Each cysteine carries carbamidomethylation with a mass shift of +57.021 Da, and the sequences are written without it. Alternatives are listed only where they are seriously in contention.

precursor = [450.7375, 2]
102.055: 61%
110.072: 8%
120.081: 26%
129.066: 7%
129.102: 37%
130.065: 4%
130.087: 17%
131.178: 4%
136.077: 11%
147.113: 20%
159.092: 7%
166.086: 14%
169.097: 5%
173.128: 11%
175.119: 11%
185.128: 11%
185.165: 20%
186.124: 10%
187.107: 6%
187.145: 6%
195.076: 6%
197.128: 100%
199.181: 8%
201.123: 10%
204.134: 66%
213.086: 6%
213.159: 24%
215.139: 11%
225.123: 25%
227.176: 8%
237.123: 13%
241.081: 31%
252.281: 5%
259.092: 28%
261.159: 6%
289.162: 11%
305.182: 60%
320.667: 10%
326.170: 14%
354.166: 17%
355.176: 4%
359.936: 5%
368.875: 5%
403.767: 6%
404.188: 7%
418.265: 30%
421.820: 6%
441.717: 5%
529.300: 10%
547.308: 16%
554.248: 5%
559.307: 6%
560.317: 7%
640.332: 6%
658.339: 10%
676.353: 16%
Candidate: (-17.03)-QLEELTGK
Confidence: 0.99
Competing matches: none close
Chemical formula: C39H65N9O15; Calculated mass: 899.4600 Da; Matched intensity: 67%; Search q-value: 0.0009; Observed mass: 899.460 Da
What each peak is:
a2: 197.128
y2: 204.134
imm. E: 102.055
y3: 305.182
y1-18: 129.102
EE-18 internal: 241.081
y4: 418.265
EE internal: 259.092
b2: 225.123
y1: 147.113
b3: 354.166
y1-17: 130.087
y5: 547.308
y6: 676.353
a3: 326.170
LT internal: 215.139
y4-17^2: 201.123
y6-18: 658.339
y5-18: 529.300
y2-18: 186.124
y2-17: 187.107
LT-28 internal: 187.145

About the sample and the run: The digest was prepared with trypsin. Which instrument and fragmentation? Q Exactive HF and HCD.